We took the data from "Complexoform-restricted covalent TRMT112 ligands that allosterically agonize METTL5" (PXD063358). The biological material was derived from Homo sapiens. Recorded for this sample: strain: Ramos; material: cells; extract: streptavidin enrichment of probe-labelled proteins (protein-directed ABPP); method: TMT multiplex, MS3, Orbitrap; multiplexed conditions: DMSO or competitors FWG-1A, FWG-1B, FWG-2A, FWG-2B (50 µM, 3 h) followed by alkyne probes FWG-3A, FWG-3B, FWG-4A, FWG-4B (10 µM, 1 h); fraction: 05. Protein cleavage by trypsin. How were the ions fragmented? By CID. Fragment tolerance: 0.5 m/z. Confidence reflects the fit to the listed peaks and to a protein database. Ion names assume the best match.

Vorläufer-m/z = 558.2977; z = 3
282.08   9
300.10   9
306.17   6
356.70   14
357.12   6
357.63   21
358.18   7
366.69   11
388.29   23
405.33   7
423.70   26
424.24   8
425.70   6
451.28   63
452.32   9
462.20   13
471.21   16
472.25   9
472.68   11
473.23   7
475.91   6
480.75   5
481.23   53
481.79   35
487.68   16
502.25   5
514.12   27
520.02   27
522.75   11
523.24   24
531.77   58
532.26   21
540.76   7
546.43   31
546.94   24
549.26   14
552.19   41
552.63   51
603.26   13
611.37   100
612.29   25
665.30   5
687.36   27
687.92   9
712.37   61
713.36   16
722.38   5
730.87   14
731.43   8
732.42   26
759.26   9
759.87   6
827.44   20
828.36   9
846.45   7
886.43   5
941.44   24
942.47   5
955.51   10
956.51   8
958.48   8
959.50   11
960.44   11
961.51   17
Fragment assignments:
y1 +K[TMTpro]: 451.28
y2 +C[Carbamidomethyl]: 611.37
y2++: 306.17
y3 +T: 712.37
y3++: 356.70
y4 +D: 827.44
y5 +N: 941.44
y5++: 471.21
y6++ +K[TMTpro]: 687.36
y7++ +S: 730.87
b3 +DPS: 300.10
b4 +K[TMTpro]: 732.42
b4++: 366.69
b5 +N: 846.45
b5++: 423.70
b6 +D: 961.51
b6++: 481.23
b7++ +T: 531.77
y4-H2O++: 405.33
b3-H2O: 282.08
b7-H2O++: 522.75
parent-H2O+++: 552.63
y1 13C: 452.32
y2 13C: 612.29
y3 13C: 713.36
y4 13C: 828.36
y5 13C: 942.47
Best match: DPSK[TMTpro]NDTC[Carbamidomethyl]K[TMTpro] [99%]
Elemental formula: C57[13C]14H119N15[15N]4O24S; Calculated monoisotopic mass: 1671.8747 Da; Precursor mass error: -2.1 ppm